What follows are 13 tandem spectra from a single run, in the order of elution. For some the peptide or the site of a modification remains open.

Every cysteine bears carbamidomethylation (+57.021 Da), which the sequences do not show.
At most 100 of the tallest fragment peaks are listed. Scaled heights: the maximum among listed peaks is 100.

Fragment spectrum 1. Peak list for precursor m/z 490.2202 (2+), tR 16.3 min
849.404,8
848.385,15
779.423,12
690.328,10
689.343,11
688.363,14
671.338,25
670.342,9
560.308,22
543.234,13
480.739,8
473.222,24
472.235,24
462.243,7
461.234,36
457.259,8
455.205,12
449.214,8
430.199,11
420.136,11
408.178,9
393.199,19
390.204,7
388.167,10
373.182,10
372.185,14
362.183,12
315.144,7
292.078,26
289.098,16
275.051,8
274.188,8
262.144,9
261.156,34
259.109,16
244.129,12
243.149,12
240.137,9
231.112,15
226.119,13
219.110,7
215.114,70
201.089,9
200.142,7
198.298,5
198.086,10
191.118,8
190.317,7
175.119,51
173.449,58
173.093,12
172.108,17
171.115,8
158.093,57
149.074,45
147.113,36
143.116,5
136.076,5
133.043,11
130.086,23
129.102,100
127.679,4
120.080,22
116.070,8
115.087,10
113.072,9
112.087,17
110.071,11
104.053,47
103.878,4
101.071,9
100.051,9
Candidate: MCQVAENK (0.99)
Molecular formula: C38H66N12O14S2
Calculated monoisotopic mass: 978.4263 Da
Share of listed intensity explained: 37%
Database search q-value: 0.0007
Stretches of unproven order: none
Marked peaks: y1 at 147.113, y2 at 261.156, y3 at 390.204, y4 at 461.234, y5 at 560.308, y6 at 688.363, y7 at 848.385, b2 at 292.078, b3 at 420.136, y1-H2O at 129.102, y1-NH3 at 130.086, y2-NH3 at 244.129, y3-H2O at 372.185, y6-H2O at 670.342, y6-NH3 at 671.338, internal CQV at 388.167, immonium Q at 101.071, immonium M at 104.053, immonium C(cam) at 133.043

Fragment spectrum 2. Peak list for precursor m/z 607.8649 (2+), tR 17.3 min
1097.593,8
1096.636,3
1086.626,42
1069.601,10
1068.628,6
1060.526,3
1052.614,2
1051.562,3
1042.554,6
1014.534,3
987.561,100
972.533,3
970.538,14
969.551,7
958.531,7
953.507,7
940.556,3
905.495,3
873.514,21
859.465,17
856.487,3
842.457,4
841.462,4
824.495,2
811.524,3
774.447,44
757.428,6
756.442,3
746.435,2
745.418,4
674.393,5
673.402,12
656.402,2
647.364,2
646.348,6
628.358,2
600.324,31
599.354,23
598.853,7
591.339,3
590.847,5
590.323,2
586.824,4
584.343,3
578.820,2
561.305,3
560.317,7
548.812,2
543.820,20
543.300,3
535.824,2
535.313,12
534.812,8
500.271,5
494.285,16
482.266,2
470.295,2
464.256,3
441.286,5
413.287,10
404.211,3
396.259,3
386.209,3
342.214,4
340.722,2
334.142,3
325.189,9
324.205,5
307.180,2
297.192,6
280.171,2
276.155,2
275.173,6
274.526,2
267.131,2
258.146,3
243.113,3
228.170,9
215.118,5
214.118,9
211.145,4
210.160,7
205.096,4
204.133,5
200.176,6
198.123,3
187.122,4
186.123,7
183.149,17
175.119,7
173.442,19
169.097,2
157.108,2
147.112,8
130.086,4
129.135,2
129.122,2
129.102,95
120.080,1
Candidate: KVNVTLRQEK (0.99)
Molecular formula: C52H95N17O16
Calculated monoisotopic mass: 1213.7143 Da
Share of listed intensity explained: 67%
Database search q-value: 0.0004
Stretches of unproven order: none
Marked peaks: y1 at 147.112, y2 at 276.155, y3 at 404.211, y4 at 560.317, y5 at 673.402, y6 at 774.447, y7 at 873.514, y8 at 987.561, y8^2 at 494.285, y9 at 1086.626, y9^2 at 543.820, b2 at 228.170, b3 at 342.214, b4 at 441.286, b7 at 811.524, b8^2 at 470.295, b9 at 1068.628, b9^2 at 534.812, y1-H2O at 129.102, y1-NH3 at 130.086, y2-H2O at 258.146, y3-H2O at 386.209, y6-H2O at 756.442, y6-NH3 at 757.428, y7-NH3 at 856.487, y8-H2O at 969.551, y8-NH3 at 970.538, y9-NH3 at 1069.601, y9-NH3^2 at 535.313, b2-H2O at 210.160, b2-NH3 at 211.145, b3-H2O at 324.205, b3-NH3 at 325.189, a2 at 200.176, a4 at 413.287, prec-H2O^2 at 598.853, prec-NH3^2 at 599.354, internal VN-CO at 186.123, internal VN at 214.118

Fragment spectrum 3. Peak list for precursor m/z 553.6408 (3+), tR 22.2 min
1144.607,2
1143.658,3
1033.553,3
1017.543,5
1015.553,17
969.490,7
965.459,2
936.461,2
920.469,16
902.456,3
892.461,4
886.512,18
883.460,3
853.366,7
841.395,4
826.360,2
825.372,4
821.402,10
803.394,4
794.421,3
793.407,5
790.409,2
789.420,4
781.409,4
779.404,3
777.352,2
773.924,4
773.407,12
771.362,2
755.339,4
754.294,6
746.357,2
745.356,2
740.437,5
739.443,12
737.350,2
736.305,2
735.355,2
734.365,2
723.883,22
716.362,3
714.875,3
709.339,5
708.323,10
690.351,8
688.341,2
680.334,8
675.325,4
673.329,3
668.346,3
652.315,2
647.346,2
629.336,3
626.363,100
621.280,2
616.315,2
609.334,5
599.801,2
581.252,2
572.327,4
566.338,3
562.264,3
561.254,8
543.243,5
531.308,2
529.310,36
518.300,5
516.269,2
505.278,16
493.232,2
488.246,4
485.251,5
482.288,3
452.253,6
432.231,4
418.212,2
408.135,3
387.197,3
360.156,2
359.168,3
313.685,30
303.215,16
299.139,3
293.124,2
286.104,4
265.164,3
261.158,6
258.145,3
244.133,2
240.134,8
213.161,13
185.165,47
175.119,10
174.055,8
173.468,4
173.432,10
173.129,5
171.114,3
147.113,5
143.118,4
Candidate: LVSSEKEFLPPEKR (0.99)
Molecular formula: C75H123N19O23
Calculated monoisotopic mass: 1657.9039 Da
Share of listed intensity explained: 56%
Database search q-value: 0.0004
Stretches of unproven order: L1-V2, S3-E5, P11-E12
Marked peaks: y1 at 175.119, y2 at 303.215, y4 at 529.310, y5 at 626.363, y5^2 at 313.685, y6 at 739.443, y7 at 886.512, y8 at 1015.553, y9 at 1143.658, y9^2 at 572.327, y12^2 at 723.883, b2 at 213.161, b5 at 516.269, b7 at 773.407, b8 at 920.469, b9 at 1033.553, y5-NH3 at 609.334, y12-H2O^2 at 714.875, b8-H2O at 902.456, a2 at 185.165, internal EK-H2O at 240.134, internal EK at 258.145, internal PPEK at 452.253, internal KEFL at 518.300

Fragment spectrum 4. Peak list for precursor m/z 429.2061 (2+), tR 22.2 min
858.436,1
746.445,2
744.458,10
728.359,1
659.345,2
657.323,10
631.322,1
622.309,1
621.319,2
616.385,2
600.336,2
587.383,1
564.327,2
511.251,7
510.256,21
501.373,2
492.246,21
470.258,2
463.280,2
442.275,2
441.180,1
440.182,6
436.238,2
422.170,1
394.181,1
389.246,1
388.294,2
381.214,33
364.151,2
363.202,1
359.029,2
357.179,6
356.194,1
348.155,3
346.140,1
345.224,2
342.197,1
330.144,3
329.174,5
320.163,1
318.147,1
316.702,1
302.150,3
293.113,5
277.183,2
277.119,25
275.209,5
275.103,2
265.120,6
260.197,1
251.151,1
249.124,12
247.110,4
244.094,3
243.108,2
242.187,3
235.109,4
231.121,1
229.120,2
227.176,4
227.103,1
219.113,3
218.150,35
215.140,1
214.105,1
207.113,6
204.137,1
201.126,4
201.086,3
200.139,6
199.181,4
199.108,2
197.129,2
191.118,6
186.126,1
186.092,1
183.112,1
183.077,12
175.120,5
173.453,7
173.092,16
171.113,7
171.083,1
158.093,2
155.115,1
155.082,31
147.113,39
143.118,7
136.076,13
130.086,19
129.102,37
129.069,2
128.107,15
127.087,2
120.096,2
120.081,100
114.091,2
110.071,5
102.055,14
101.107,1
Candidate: EAFEYAK (0.99)
Molecular formula: C40H56N8O13
Calculated monoisotopic mass: 856.3967 Da
Share of listed intensity explained: 70%
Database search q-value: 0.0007
Stretches of unproven order: none
Marked peaks: y1 at 147.113, y2 at 218.150, y3 at 381.214, y4 at 510.256, y5 at 657.323, y6 at 728.359, b2 at 201.086, b3 at 348.155, y1-H2O at 129.102, y1-NH3 at 130.086, y2-H2O at 200.139, y2-NH3 at 201.126, y3-H2O at 363.202, y4-H2O at 492.246, b2-H2O at 183.077, b3-H2O at 330.144, a1 at 102.055, a2 at 173.092, a3 at 320.163, internal AF-CO at 191.118, internal YA-CO at 207.113, internal AF at 219.113, internal YA at 235.109, internal FE-CO at 249.124, internal EY-CO at 265.120, internal EY-H2O at 275.103, internal FE at 277.119, internal EY at 293.113, internal EYA-H2O at 346.140, internal EYA at 364.151, internal FEY-H2O at 422.170, internal FEY at 440.182, immonium K at 101.107, immonium F at 120.081, immonium Y at 136.076

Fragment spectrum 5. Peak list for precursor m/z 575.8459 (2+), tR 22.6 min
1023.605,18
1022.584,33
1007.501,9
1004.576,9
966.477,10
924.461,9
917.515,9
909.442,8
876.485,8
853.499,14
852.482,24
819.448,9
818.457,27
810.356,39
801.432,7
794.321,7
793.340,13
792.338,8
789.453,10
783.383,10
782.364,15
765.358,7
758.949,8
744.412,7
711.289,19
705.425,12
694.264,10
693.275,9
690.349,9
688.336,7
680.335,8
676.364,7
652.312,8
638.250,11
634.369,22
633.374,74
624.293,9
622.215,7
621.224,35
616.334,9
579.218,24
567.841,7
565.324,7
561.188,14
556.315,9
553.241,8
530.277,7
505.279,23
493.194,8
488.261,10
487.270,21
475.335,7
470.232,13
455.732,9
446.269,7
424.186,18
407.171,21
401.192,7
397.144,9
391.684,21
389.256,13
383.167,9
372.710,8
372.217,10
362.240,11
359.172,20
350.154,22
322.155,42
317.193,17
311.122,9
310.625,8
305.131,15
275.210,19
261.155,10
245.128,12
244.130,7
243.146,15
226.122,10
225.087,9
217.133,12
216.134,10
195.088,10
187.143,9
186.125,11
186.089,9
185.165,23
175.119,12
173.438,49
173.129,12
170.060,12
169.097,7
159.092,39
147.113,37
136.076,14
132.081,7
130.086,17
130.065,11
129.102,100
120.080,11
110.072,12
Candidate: KGIFTELSKK (0.90)
Molecular formula: C53H91N13O15
Calculated monoisotopic mass: 1149.6758 Da
Share of listed intensity explained: 21%
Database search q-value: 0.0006
Stretches of unproven order: T5-E6
Marked peaks: y1 at 147.113, y2 at 275.210, y3 at 362.240, y6 at 705.425, y7 at 852.482, y9 at 1022.584, b2 at 186.125, b4 at 446.269, b6 at 676.364, b7 at 789.453, b8 at 876.485, b9 at 1004.576, y1-H2O at 129.102, y1-NH3 at 130.086, b2-NH3 at 169.097, immonium F at 120.080

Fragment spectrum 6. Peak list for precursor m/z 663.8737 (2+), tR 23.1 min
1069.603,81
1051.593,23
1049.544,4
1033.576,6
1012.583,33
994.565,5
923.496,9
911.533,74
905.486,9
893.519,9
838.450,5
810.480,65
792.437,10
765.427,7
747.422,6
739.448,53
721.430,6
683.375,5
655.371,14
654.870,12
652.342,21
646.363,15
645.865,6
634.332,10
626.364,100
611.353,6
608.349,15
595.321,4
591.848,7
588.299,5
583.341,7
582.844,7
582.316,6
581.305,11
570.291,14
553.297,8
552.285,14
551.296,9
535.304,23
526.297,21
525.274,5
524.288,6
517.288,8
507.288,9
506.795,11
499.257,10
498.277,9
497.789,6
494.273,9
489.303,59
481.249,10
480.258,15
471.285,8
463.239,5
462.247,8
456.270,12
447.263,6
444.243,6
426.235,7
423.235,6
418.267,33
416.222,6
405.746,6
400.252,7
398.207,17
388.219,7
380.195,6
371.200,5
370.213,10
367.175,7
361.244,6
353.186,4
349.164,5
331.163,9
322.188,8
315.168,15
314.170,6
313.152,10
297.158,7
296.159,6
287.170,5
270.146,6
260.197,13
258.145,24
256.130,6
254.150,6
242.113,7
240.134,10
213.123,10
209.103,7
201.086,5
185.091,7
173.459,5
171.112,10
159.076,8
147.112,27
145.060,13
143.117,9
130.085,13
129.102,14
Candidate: SGLGTTAIHAGTLK (0.99)
Molecular formula: C57H99N17O19
Calculated monoisotopic mass: 1325.7303 Da
Share of listed intensity explained: 73%
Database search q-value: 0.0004
Stretches of unproven order: S1-G2
Marked peaks: y1 at 147.112, y2 at 260.197, y3 at 361.244, y4 at 418.267, y5 at 489.303, y6 at 626.364, y7 at 739.448, y8 at 810.480, y8^2 at 405.746, y9 at 911.533, y9^2 at 456.270, y10 at 1012.583, y10^2 at 506.795, y11 at 1069.603, y11^2 at 535.304, y12^2 at 591.848, b2 at 145.060, b3 at 258.145, b4 at 315.168, b7 at 588.299, b9 at 838.450, y1-H2O at 129.102, y1-NH3 at 130.085, y4-H2O at 400.252, y6-H2O at 608.349, y7-H2O at 721.430, y9-H2O at 893.519, y9-H2O^2 at 447.263, y10-H2O at 994.565, y10-H2O^2 at 497.789, y10-NH3^2 at 498.277, y11-H2O at 1051.593, y11-H2O^2 at 526.297, y12-H2O^2 at 582.844, y12-NH3^2 at 583.341, y13-H2O^2 at 611.353, b3-H2O at 240.134, b4-H2O at 297.158, b5-H2O at 398.207, b6-H2O at 499.257, b7-H2O at 570.291, b8-H2O at 683.375, b12-H2O at 1049.544, b12-H2O^2 at 525.274, a4 at 287.170, prec-H2O^2 at 654.870, internal GL-CO at 143.117, internal GT at 159.076, internal GL at 171.112, internal HA at 209.103, internal AIH at 322.188, internal GTTA at 331.163, internal HAGT at 367.175, internal TAIH at 423.235, prec-H2O^2+i at 655.371

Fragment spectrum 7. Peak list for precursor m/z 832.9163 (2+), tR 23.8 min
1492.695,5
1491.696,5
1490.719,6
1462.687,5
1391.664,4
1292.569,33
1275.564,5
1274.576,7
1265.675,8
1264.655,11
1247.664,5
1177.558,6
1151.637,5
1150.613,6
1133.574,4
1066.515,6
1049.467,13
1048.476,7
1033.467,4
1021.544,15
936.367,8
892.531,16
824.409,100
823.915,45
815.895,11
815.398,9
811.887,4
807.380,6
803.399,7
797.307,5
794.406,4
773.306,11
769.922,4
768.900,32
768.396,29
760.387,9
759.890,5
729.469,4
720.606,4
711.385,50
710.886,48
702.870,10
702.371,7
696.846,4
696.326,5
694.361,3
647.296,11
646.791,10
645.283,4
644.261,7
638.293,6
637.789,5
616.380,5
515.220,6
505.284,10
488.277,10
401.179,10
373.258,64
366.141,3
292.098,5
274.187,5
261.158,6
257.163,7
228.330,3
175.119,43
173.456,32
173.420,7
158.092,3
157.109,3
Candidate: EDRNEEYLKDVVR (0.99)
Molecular formula: C70H113N21O26
Calculated monoisotopic mass: 1663.8166 Da
Share of listed intensity explained: 77%
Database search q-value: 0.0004
Stretches of unproven order: none
Marked peaks: y1 at 175.119, y2 at 274.187, y3 at 373.258, y4 at 488.277, y5 at 616.380, y6 at 729.469, y7 at 892.531, y9 at 1150.613, y10 at 1264.655, y11^2 at 710.886, y12^2 at 768.396, b3 at 401.179, b4 at 515.220, b5 at 644.261, b6 at 773.306, b7 at 936.367, b8 at 1049.467, b9 at 1177.558, b10 at 1292.569, b10^2 at 646.791, b11 at 1391.664, b11^2 at 696.326, b12 at 1490.719, y1-H2O at 157.109, y1-NH3 at 158.092, y2-NH3 at 257.163, y9-NH3 at 1133.574, y11-NH3^2 at 702.371, y12-NH3^2 at 759.890, b10-H2O at 1274.576, b10-NH3 at 1275.564, b10-H2O^2 at 637.789, prec-H2O^2 at 823.915, prec-NH3^2 at 824.409, b10-H2O^2+i at 638.293, b10^2+i at 647.296, y11-NH3^2+i at 702.870, y11^2+i at 711.385, y12^2+i at 768.900

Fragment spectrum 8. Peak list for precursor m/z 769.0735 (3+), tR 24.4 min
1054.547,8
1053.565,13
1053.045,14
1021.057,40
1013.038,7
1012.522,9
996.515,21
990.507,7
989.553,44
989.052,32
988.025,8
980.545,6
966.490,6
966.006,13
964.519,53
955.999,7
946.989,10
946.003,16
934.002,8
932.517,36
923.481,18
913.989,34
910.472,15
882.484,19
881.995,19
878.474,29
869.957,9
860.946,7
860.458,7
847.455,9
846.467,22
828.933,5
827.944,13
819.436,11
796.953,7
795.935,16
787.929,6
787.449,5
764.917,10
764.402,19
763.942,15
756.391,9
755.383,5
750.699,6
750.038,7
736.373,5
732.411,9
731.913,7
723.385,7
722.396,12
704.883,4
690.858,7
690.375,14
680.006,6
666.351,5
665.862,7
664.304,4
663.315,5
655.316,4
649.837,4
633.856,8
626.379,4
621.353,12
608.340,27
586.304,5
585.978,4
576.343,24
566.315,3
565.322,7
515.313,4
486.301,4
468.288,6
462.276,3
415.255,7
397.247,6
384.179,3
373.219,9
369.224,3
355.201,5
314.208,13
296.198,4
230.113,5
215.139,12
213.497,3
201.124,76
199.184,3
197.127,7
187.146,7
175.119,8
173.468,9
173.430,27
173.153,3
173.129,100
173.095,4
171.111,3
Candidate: TVITATQM(ox)LDSM(ox)IKNPRPTR (0.99)
Molecular formula: C96H169N29O32S2
Calculated monoisotopic mass: 2304.1930 Da
Share of listed intensity explained: 41%
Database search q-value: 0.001
Stretches of unproven order: T1-V2, T6-M8, S11-N15, P16-R17, P18-T19
Marked peaks: y1 at 175.119, y3 at 373.219, y5 at 626.379, y10^2 at 608.340, y11^2 at 665.862, y12^2 at 722.396, y15^2 at 910.472, y16^2 at 946.003, y17^2 at 996.515, y18^2 at 1053.045, b2 at 201.124, b3 at 314.208, b4 at 415.255, b5 at 486.301, y6-NH3 at 723.385, y10-CH4SO^2 at 576.343, y11-CH4SO^2 at 633.856, y15-CH4SO^2 at 878.474, y16-CH4SO^2 at 913.989, y18-CH4SO^2 at 1021.057, b3-H2O at 296.198, b4-H2O at 397.247, b5-H2O at 468.288, a2 at 173.129

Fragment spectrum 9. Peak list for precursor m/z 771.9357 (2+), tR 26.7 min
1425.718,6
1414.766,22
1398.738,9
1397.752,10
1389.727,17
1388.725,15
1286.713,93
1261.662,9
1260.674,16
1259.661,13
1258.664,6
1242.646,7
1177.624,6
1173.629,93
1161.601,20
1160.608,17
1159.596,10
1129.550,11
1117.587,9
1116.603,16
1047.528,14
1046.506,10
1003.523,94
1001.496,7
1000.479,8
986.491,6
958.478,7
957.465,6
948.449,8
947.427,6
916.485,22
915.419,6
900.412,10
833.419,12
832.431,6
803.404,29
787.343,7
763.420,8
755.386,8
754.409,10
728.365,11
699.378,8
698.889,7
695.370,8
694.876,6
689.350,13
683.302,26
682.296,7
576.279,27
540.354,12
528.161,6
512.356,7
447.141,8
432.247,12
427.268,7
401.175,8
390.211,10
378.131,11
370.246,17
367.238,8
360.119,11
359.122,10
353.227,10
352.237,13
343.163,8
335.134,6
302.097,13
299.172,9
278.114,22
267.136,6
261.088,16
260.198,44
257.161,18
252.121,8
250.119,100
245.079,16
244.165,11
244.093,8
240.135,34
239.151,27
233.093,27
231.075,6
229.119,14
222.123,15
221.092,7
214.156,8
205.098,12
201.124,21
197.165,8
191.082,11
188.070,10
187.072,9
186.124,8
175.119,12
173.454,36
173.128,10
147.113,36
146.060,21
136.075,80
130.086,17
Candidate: KQIGISLNIGENTR (0.99)
Molecular formula: C65H115N21O22
Calculated monoisotopic mass: 1541.8526 Da
Share of listed intensity explained: 37%
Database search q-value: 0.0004
Stretches of unproven order: G10-E11, N12-T13
Marked peaks: y1 at 175.119, y3 at 390.211, y5 at 576.279, y6 at 689.350, y7 at 803.404, y8 at 916.485, y9 at 1003.523, y10 at 1116.603, y11 at 1173.629, y12 at 1286.713, y13 at 1414.766, b2 at 257.161, b3 at 370.246, b4 at 427.268, b5 at 540.354, y9-NH3 at 986.491, y13-NH3 at 1397.752, y13-H2O^2 at 698.889, y13-NH3^2 at 699.378, b2-H2O at 239.151, b2-NH3 at 240.135, b3-H2O at 352.237, a5 at 512.356, prec-NH3^2 at 763.420, internal QIG at 299.172

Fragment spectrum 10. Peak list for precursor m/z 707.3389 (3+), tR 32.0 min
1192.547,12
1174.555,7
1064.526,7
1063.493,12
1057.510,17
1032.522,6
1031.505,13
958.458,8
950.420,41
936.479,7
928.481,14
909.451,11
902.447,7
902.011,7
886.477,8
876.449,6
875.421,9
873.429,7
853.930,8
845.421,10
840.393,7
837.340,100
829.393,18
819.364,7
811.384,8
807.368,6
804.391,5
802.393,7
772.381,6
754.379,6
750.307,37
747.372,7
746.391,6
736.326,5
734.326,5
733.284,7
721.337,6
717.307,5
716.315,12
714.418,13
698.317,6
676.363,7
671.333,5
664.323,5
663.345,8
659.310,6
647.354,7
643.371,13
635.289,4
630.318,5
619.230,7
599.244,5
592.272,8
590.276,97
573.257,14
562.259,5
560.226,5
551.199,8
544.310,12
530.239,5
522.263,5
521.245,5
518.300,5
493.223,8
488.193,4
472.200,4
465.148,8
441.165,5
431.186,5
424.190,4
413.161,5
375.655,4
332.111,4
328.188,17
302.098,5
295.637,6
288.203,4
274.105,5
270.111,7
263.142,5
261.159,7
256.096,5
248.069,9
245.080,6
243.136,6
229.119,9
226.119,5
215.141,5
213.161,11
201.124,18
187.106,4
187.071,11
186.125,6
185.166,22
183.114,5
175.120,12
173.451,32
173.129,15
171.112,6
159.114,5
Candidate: VLDLSDEGVEIISCPTCGR (0.99)
Molecular formula: C87H146N24O33S2
Calculated monoisotopic mass: 2118.9926 Da
Share of listed intensity explained: 51%
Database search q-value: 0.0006
Stretches of unproven order: V1-L2, L4-E7, T16-G18
Marked peaks: y1 at 175.120, y4 at 493.223, y5 at 590.276, y5^2 at 295.637, y6 at 750.307, y6^2 at 375.655, y7 at 837.340, y8 at 950.420, y9 at 1063.493, y10 at 1192.547, b2 at 213.161, b3 at 328.188, b7 at 772.381, b8 at 829.393, b10 at 1057.510, y6-NH3 at 733.284, y10-H2O at 1174.555, b8-H2O at 811.384, a2 at 185.166, internal LS-CO at 173.129, internal LS-H2O at 183.114, internal EG at 187.071, internal LS at 201.124, internal EI-CO at 215.141, internal LD at 229.119, internal EI at 243.136, internal DE at 245.080, internal DEG at 302.098, internal SDE at 332.111

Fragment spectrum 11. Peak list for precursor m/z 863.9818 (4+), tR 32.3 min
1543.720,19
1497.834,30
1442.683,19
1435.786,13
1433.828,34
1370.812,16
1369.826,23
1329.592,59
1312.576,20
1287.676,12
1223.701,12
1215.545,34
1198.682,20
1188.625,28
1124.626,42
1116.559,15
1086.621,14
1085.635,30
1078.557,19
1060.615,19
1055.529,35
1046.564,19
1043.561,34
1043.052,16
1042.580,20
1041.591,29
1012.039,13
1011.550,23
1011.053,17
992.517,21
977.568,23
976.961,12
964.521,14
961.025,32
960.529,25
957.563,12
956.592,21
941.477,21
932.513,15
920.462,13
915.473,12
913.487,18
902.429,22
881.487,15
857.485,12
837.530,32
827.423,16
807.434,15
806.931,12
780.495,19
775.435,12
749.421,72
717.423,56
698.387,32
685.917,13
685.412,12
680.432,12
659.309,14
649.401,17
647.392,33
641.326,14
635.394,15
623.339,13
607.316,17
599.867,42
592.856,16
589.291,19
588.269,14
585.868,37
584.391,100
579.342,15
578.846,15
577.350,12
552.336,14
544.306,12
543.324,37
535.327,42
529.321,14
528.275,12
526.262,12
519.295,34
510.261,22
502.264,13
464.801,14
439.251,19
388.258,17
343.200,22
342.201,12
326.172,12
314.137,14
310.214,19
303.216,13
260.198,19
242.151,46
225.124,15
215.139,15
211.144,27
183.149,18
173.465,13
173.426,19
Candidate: KYNLKPLVEIVATGTGGVDPLVM(ox)GM(ox)GPVPAIRK (0.99)
Molecular formula: C155H262N40O44S2
Calculated monoisotopic mass: 3451.8935 Da
Share of listed intensity explained: 45%
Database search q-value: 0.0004
Stretches of unproven order: K1-L4, P6-V8, G14-T15, G16-V18, P20-L21, G24-M25, G26-V28, P29-I31, R32-K33
Marked peaks: y2 at 303.216, y5 at 584.391, y8 at 837.530, y10 at 1041.591, y11 at 1188.625, y12 at 1287.676, y14 at 1497.834, y14^2 at 749.421, y15^2 at 806.931, y18^2 at 913.487, y20^2 at 992.517, y21^2 at 1043.052, y22^2 at 1078.557, b4 at 519.295, b5 at 647.392, b8 at 956.592, b9 at 1085.635, b9^2 at 543.324, b10^2 at 599.867, b11^2 at 649.401, y12-CH4SO at 1223.701, y14-CH4SO at 1433.828, y14-CH4SO^2 at 717.423, y18-CH4SO^2 at 881.487, y20-CH4SO^2 at 960.529, y21-CH4SO^2 at 1011.053, y22-CH4SO^2 at 1046.564, b4-NH3 at 502.264, b22-NH3^2 at 1124.626, internal PLV at 310.214, internal DPL at 326.172, internal LVE at 342.201, y15^2+i at 807.434, y20-CH4SO^2+i at 961.025, y21-CH4SO^2+i at 1011.550, y21^2+i at 1043.561

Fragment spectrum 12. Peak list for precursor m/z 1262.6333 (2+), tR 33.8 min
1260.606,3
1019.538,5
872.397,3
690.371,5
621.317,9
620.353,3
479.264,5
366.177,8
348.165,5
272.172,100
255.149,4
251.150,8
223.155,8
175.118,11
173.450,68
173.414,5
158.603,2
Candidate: HLDIAASLTM(ox)EGLHGIIDAYDPR (0.60); else anything else (0.40)
Marked peaks: y1 at 175.118, y2 at 272.172, b2 at 251.150, b3 at 366.177, b4 at 479.264, y2-NH3 at 255.149, b3-H2O at 348.165, a2 at 223.155

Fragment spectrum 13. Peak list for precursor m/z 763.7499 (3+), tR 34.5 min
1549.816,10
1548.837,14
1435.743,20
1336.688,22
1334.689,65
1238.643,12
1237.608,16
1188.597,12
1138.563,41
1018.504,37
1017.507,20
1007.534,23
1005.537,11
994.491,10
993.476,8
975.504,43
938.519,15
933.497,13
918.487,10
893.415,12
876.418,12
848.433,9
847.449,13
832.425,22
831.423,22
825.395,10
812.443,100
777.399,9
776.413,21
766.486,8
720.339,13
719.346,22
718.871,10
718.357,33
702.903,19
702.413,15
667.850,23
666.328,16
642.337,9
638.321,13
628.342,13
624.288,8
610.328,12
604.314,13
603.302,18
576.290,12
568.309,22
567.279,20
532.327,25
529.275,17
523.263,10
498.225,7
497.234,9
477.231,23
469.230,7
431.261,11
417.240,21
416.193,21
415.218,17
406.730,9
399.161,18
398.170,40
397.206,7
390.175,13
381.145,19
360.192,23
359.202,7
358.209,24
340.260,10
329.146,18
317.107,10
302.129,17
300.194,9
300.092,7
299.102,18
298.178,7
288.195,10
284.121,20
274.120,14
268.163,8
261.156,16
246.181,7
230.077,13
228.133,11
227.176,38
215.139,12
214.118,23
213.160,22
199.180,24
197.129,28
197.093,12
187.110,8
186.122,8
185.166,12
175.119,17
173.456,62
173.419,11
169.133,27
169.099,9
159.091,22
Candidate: VNDSVLILTPVYYPFHNAVK (0.99)
Molecular formula: C109H165N25O29
Calculated monoisotopic mass: 2288.2205 Da
Share of listed intensity explained: 31%
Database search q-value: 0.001
Stretches of unproven order: V1-N2, S4-I7, P10-V11, P14-H16, N17-A18, V19-K20
Marked peaks: y2 at 246.181, y4 at 431.261, y7 at 812.443, y7^2 at 406.730, y8 at 975.504, y9 at 1138.563, y11 at 1334.689, y11^2 at 667.850, y12 at 1435.743, y13 at 1548.837, b2 at 214.118, b3 at 329.146, y3-NH3 at 300.194, b2-NH3 at 197.093, b4-H2O at 398.170, b5-H2O at 497.234, b5-NH3 at 498.225, b6-H2O at 610.328, b9-NH3 at 938.519, a2 at 186.122, internal TPV at 298.178, internal NDS at 317.107, internal LIL at 340.260, internal PVY at 360.192, internal DSVL at 415.218
Likely also present: GGLNSGFM(ox)IVQYSAASLVSENK/3 at m/z 763.38, with b3 at 228.133, y2 at 261.156, y4 at 477.231, y7 at 776.413, y8 at 847.449, b9 at 893.415, y9 at 918.487

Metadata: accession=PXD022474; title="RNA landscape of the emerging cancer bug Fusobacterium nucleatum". Organism of origin: Fusobacterium nucleatum subsp. nucleatum ATCC 23726. Proteins alkylated, acetone precipitated and trypsin digested; peptides desalted and analysed by nano LC-MS/MS on an Orbitrap Fusion with PicoView ion source. Conditions of this sample: strain: ATCC 23726. Enzymatic digestion was performed using trypsin. Acquisition details: instrument Orbitrap Fusion, fragmentation HCD.